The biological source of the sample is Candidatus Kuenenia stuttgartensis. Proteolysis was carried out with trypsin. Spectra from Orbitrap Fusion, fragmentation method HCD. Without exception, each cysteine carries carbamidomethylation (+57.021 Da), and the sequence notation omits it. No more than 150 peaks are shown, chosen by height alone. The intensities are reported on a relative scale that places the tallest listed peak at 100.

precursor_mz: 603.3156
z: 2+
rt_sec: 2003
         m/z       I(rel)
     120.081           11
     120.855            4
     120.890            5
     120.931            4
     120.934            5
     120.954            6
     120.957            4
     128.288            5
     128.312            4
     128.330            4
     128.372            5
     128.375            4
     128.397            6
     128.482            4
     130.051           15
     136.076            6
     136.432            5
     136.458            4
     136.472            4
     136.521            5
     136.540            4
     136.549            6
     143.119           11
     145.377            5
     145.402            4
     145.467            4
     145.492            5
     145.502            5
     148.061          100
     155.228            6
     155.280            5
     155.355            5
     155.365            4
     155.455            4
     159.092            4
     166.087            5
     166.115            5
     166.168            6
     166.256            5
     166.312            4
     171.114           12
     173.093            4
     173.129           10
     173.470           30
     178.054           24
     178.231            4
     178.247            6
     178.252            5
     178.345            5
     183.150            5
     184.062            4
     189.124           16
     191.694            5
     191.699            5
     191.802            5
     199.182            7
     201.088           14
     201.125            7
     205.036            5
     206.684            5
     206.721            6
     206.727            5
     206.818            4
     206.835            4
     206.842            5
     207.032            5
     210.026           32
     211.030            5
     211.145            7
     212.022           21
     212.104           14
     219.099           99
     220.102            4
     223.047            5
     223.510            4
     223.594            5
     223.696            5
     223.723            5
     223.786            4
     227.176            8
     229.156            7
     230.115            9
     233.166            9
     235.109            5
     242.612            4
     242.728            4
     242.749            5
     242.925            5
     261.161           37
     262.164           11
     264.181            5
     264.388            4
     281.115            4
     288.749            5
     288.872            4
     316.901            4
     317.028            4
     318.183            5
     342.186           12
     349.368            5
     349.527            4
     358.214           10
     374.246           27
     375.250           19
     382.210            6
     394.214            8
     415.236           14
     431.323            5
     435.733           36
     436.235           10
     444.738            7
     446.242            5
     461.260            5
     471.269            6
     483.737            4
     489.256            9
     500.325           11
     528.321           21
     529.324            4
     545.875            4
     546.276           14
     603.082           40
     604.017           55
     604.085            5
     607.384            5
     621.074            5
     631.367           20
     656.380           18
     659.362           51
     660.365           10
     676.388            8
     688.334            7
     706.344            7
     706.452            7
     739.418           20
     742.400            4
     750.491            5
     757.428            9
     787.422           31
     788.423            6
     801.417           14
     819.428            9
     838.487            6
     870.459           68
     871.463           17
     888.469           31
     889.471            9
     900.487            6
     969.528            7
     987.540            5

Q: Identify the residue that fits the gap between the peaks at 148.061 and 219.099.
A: The interval measures 71.038 and matches alanine (A), residue mass 71.037.

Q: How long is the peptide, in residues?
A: Length: 11 residues.

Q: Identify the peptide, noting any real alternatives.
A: MPLFGIQTVAE (almost certain)

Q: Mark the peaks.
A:
ion	m/z
y1	148.061
y2	219.099
b8-18	870.459
b6	659.362
b7	787.422
b8	888.469
int. PLFGI	528.321
a6	631.367
int. PLFGIQ	656.380
b8-18 M+1	871.463
y1-18	130.051
y2-18	201.088
int. PLFG	415.236
b5	546.276
b3	342.186
immonium F	120.081
b6 M+1	660.365
int. PLF	358.214
b8 M+1	889.471
b4	489.256
b9-18	969.528
b7 M+1	788.423
int. FGIQ	446.242
a4	461.260
b9	987.540
int. LFG	318.183
y2 M+1	220.102
int. PLFGI M+1	529.324

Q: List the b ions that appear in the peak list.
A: b3, b4, b5, b6, b7, b8 and b9.

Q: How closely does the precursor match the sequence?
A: Theoretical m/z = 603.3154, thus error = +0.4 ppm.